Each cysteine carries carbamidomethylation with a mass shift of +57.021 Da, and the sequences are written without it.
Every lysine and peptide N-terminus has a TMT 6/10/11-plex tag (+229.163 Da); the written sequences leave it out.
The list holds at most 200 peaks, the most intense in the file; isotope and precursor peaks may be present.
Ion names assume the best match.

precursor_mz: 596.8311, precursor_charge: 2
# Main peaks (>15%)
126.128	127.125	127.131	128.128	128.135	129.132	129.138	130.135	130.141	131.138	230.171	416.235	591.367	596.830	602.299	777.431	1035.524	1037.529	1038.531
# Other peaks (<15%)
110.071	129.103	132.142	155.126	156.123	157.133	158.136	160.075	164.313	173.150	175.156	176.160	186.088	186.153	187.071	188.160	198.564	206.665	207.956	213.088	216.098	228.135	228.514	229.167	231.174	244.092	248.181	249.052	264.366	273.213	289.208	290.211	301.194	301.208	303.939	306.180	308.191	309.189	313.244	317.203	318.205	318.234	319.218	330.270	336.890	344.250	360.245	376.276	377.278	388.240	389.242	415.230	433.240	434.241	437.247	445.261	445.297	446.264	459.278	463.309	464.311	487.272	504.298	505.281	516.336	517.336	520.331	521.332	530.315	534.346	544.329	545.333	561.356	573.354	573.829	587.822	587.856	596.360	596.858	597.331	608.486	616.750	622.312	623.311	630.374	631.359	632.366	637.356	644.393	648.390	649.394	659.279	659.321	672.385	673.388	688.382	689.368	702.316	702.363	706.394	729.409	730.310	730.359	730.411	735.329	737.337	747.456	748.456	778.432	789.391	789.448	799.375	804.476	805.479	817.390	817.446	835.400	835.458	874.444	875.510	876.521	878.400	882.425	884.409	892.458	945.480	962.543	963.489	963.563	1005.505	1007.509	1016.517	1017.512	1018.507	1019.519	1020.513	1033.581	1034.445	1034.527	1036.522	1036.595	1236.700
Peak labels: 376.276 [y1 +K], 463.309 [y2 +S], 534.346 [y3 +A], 591.367 [y4 +G], 706.394 [y5 +D], 777.431 [y6 +A], 892.458 [y7 +D], 301.208 [b1 +A], 416.235 [b2 +D], 487.272 [b3 +A], 602.299 [b4 +D], 659.321 [b5 +G], 730.359 [b6 +A], 817.390 [b7 +S], 445.297 [y2-H2O], 516.336 [y3-H2O], 573.354 [y4-H2O], 688.382 [y5-H2O], 689.368 [y5-NH3], 874.444 [y7-H2O], 799.375 [b7-H2O], 273.213 [a1], 388.240 [a2], 459.278 [a3], 702.363 [a6], 789.391 [a7], 587.822 [parent-H2O^2], 596.830 [parent^2], 187.071 [internal-DA], 216.098 [internal-GAS], 244.092 [internal-ADG], 230.171 [cleaved tag], 126.128 [tag reporter], 127.125 [tag reporter], 127.131 [tag reporter], 128.128 [tag reporter], 128.135 [tag reporter], 129.132 [tag reporter], 129.138 [tag reporter], 130.135 [tag reporter], 130.141 [tag reporter], 131.138 [tag reporter], 132.142 [tag reporter iso1], 231.174 [cleaved tag iso1], 377.278 [y1 iso1], 389.242 [a2 iso1], 464.311 [y2 iso1], 517.336 [y3-H2O iso1], 597.331 [parent^2 iso1], 778.432 [y6 iso1]
Match: ADADGASK (prob. 0.99)
Modifications: only the fixed ones; Precursor error: -2.1 ppm; Bonds covered: 7 of 7; Source protein: Dolichyl-phosphate beta-glucosyltransferase (ALG5, P40350); Location: 169-176; Species: Saccharomyces cerevisiae; Observed mass: 1191.648 Da; Stretches of unproven order: none

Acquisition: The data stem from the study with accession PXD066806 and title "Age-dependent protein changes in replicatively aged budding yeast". organism=Saccharomyces cerevisiae. Sample details: strain: BY4743 (diploid); material: isolated nuclei. Digestion of the proteins employed trypsin. Acquired on Q Exactive.